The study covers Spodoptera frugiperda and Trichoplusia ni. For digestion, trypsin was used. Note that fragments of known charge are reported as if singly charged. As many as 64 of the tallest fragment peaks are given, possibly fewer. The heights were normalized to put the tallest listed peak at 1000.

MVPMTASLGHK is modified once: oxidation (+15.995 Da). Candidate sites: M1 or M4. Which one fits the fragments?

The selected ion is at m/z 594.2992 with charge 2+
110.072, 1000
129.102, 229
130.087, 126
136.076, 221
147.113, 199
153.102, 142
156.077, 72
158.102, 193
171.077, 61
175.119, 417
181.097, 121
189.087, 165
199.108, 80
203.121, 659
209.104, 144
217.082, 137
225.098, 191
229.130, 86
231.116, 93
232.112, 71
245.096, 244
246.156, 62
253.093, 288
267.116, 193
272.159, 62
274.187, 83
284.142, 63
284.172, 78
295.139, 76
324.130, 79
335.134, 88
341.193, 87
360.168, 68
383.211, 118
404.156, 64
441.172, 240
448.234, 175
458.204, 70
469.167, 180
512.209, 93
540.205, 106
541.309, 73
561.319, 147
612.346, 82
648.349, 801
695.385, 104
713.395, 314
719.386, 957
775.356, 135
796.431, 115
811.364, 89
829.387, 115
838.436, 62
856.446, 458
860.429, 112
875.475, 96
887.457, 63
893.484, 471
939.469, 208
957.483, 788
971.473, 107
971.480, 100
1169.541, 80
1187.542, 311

Supporting ion data: b2 at 231.116, y8 at 860.429 and y9 at 957.483. Fit: M4, not M1. The modification sits at M4, so the peptide is MVPM(ox)TASLGHK.

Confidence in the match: 99%
Fragment annotation: 110.072 = H immonium | 129.102 = y1-H2O | 130.087 = y1-NH3 | 147.113 = y1 | 203.121 = a2 | 231.116 = b2 | 272.159 = ASL internal | 284.172 = y2 | 341.193 = y3 | 541.309 = y5 | 612.346 = y6 | 695.385 = y7-H2O | 713.395 = y7 | 796.431 = y8-CH4SO | 829.387 = b8-H2O | 860.429 = y8 | 893.484 = y9-CH4SO | 939.469 = y9-H2O | 957.483 = y9